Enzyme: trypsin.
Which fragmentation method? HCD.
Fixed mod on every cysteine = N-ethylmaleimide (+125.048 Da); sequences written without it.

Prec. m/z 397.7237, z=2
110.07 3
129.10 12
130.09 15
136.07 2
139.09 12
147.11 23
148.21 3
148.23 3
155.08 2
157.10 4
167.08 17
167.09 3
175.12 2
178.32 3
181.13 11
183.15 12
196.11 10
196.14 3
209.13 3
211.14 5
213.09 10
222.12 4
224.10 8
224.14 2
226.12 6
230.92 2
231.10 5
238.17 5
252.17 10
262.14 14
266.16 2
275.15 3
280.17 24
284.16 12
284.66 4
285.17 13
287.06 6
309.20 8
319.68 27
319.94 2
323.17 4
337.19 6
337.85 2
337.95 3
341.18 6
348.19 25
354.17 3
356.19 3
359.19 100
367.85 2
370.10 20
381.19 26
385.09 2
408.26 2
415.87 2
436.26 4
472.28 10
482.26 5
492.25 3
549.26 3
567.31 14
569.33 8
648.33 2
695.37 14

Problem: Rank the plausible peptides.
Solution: VGS[-18.0106]PIPDK
Confidence in the match: highly likely, 90%

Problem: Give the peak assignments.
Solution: y1+ 147.11; y2+ 262.14; y3+ 359.19; y4+ 472.28; y5+ 569.33; y5++ 285.17; y6++ 319.68; y7+ 695.37; y7++ 348.19; b2+ 157.10; b3+ 226.12; b4+ 323.17; b5+ 436.26; b7+ 648.33; y1-NH3+ 130.09; y3-H2O+ 341.18; b2-H2O+ 139.09; a2+ 129.10; a5+ 408.26; internal-S[-18.0106]P 167.08; internal-PI-CO 183.15; internal-PI 211.14; internal-PD 213.09; internal-GS[-18.0106]P 224.10; internal-S[-18.0106]PI 280.17; internal-GS[-18.0106]PI 337.19

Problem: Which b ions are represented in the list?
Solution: b2, b3, b4, b5 and b7.

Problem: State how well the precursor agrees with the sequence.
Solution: The deviation from the calculated m/z of 397.7240 is -0.7 ppm.

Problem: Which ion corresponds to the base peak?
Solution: m/z 359.19, ion y3+, the last 3 residues (PDK), charge 1+.